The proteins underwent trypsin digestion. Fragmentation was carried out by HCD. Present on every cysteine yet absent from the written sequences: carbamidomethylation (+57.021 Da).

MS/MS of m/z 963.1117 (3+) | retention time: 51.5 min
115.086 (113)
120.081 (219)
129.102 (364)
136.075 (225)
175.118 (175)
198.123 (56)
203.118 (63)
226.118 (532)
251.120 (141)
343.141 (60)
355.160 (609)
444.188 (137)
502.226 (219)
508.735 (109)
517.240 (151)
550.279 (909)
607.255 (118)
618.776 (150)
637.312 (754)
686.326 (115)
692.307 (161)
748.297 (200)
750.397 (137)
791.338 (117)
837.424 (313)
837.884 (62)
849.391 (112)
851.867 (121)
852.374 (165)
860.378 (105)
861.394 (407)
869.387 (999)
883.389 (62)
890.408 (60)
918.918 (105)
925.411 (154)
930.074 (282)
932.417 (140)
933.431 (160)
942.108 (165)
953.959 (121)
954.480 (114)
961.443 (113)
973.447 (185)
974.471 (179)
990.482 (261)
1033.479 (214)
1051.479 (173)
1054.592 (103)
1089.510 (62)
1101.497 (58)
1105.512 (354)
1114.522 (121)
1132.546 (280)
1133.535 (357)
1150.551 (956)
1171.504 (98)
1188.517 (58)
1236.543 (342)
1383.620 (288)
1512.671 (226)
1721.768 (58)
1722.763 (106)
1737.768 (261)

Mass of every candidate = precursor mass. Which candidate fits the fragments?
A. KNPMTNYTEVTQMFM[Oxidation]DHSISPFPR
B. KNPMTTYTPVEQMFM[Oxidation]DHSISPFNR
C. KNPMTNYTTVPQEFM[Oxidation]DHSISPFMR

Answer: C

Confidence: high
Peak identities: 120.08 (immonium F) | 136.08 (immonium Y) | 175.12 (y1) | 226.12 (b2-17) | 343.14 (int(NPM)) | 355.16 (int(PQE)) | 444.19 (int(NPMT)) | 502.23 (int(PQEF)) | 517.24 (b9-18(2+)) | 550.28 (y4) | 607.26 (int(PMTNY)) | 618.78 (y10(2+)) | 637.31 (y5) | 686.33 (b6) | 692.31 (y11(2+)) | 750.40 (y6) | 837.42 (y7) | 849.39 (b7) | 860.38 (y14-18(2+)) | 869.39 (y14(2+)) | 918.92 (y15(2+)) | 932.42 (b8-18) | 974.47 (y8) | 1033.48 (b9-18) | 1051.48 (b9) | 1089.51 (y9) | 1101.50 (y18(2+)) | 1132.55 (b10-18) | 1133.54 (b10-17) | 1150.55 (b10) | 1236.54 (y10) | 1383.62 (y11) | 1512.67 (y12) | 1737.77 (y14)